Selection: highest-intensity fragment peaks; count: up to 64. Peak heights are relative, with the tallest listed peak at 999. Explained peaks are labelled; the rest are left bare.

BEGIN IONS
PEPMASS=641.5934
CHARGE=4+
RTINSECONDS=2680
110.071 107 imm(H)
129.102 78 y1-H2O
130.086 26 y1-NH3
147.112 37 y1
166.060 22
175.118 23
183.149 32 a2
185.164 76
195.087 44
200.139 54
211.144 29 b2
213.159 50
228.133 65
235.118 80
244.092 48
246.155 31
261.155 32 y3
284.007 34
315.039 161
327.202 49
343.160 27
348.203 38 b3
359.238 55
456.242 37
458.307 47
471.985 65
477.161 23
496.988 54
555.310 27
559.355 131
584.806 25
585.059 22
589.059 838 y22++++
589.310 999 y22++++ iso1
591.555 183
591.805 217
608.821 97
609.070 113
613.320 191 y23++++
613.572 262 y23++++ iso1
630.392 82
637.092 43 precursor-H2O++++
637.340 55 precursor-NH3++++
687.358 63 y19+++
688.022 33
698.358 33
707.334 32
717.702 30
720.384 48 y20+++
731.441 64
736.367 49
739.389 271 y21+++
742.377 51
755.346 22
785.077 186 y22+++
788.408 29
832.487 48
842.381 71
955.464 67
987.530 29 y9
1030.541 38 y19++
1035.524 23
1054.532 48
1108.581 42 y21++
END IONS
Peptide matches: {"IPHGVSGVQDRMSVIWERGVVGGK": "good, 90%"}
PTMs: none | Molecular formula: C112H183N35O32S | Monoisotopic mass: 2562.3489 Da | Precursor mass error: -1.7 ppm | Intensity explained: 58% | Cleavages seen: 8 of 23 | Protein match: Dihydropyrimidinase-related protein 5 (DPYSL5, Q9BPU6) | Protein's organism: Homo sapiens | Measured neutral mass: 2562.344 Da | Stretches of unproven order: S6-I15, W16-V21

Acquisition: Taxon: Homo sapiens. Peptides were produced with trypsin as the protease. The data were collected using HCD fragmentation.